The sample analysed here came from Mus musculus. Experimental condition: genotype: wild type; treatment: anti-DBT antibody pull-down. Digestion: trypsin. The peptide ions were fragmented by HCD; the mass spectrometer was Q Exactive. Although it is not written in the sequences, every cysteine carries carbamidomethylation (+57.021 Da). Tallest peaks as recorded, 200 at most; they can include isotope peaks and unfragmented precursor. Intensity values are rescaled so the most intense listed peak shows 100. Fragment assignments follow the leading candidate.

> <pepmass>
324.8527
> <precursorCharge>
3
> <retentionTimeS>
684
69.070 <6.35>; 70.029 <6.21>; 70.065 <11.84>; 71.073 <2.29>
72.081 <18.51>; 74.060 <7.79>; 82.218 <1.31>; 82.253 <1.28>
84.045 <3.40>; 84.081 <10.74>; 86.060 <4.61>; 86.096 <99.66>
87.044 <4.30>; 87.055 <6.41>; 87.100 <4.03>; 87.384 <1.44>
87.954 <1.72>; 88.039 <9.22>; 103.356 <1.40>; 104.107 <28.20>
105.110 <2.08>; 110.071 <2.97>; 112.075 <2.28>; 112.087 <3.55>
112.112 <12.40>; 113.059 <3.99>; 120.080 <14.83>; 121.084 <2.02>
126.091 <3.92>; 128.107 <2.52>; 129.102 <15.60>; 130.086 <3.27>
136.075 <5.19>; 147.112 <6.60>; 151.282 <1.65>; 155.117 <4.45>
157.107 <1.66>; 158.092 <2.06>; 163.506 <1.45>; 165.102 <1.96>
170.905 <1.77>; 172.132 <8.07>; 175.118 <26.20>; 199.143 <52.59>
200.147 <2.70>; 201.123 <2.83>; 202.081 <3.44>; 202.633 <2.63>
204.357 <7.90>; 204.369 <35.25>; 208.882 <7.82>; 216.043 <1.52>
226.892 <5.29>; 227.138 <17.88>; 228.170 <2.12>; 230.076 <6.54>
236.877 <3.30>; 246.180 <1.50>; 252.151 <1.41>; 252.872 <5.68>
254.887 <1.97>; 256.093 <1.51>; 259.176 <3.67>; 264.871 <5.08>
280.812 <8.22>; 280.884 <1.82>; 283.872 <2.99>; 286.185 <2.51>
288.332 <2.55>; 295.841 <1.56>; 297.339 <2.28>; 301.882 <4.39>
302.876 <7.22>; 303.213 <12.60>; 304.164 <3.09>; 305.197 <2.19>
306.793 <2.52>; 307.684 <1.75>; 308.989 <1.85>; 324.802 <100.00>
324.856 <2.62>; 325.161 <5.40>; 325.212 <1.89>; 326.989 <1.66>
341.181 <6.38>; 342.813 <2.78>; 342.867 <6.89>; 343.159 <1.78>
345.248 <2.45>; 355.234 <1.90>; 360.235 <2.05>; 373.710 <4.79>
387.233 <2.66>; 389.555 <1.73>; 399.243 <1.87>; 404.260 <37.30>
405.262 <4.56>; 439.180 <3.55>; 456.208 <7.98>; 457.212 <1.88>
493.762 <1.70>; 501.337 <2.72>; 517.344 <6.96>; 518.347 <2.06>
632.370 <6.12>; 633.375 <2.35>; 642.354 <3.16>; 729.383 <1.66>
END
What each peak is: y1 +R at 175.118 | y2 +K at 303.213 | y3 +T at 404.260 | y3^2 at 202.633 | y4 +I at 517.344 | y4^2 at 259.176 | y5 +D at 632.370 | y6^2 +N at 373.710 | b2 +[Delta:H(2)C(2)]-SL at 227.138 | b3 +N at 341.181 | b4 +D at 456.208 | y1-H2O at 157.107 | y1-NH3 at 158.092 | y2-NH3 at 286.185 | y3-NH3 at 387.233 | y5-H2O^2 at 307.684 | y6-NH3 at 729.383 | b4-NH3 at 439.180 | a1 at 86.060 | a2 at 199.143 | int ND-CO at 202.081 | int ND at 230.076 | int LND at 343.159 | imm(T) at 74.060 | imm(K-NH3) at 84.081 | imm(L/I) at 86.096 | imm(N) at 87.055 | imm(D) at 88.039 | imm(R-NH3) at 112.087 | imm(L/I) iso1 at 87.100 | a2 iso1 at 200.147 | y3 iso1 at 405.262 | b4 iso1 at 457.212 | y4 iso1 at 518.347 | y5 iso1 at 633.375
Potential peptides:
1) [Delta:H(2)C(2)]-SLNDITKR | 80%